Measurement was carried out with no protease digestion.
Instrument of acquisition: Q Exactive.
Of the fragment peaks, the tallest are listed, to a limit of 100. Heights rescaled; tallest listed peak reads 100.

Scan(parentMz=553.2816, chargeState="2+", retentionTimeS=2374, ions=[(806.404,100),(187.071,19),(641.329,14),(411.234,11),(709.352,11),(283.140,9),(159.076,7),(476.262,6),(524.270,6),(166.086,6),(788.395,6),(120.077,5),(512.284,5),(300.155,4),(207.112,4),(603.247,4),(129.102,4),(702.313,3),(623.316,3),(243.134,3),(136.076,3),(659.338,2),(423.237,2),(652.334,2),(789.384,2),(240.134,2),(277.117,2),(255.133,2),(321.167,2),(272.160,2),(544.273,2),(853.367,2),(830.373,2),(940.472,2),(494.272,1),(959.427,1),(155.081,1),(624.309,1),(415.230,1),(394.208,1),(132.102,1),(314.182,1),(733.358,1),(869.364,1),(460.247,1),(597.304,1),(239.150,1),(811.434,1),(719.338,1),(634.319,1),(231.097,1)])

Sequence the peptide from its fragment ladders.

Precursor at m/z 553.2816 and 2+, hence neutral mass 1104.549 Da.

y series, C-terminal residue first, counted from water plus a proton (19.018):
y1 166.086: +147.068 = F
y ion 524.270: +358.184 = a gap of unknown composition
y ion 652.334: +128.064 = Q
y ion 709.352: +57.018 = G
y ion 806.404: +97.052 = P
Remainder from the last y ion to MH+: 299.15 = a gap that may be L/I + W (this step gives no order)

In the b series, reading runs from the N-terminus and begins at a proton (1.007):
b ion 187.071: +186.064 = a gap that may be W, or A + D, or E + G (this step gives no order)
b ion 300.155: +113.084 = L/I
b ion 811.434: +511.279 = a gap of unknown composition
b ion 940.472: +129.038 = E
Subtract the last b ion from the whole peptide (MH+, less water): 147.07 = F

b 811.434 plus y 524.270 differs from the neutral mass plus two protons by 229.14 = a gap that may be K + T (this step gives no order)

Putting the steps together: [gap 186.064]LPGQ[gap 229.14]EF. This is not a full sequence. L = Leu or Ile.

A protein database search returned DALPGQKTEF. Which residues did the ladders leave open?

DA accounts for the 186.064 gap (calc. 186.064).
KT accounts for the 229.14 gap (calc. 229.143).
The peptide's calculated mass is 1104.545 Da.

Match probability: 99%
Ions assigned:
int PG 155.081
a2 159.076
y1 166.086
b2 187.071
int TE 231.097
a3 272.160
y2-H2O 277.117
int PGQ 283.140
b3 300.155
int GQK 314.182
int PGQK 411.234
int GQKT 415.230
y8++ 460.247
int PGQKT 512.284
y4 524.270
p-H2O++ 544.273
y5-H2O 634.319
int PGQKTE 641.329
y5 652.334
y6 709.352
y7-H2O 788.395
y7-NH3 789.384
y7 806.404
b8 811.434
b9 940.472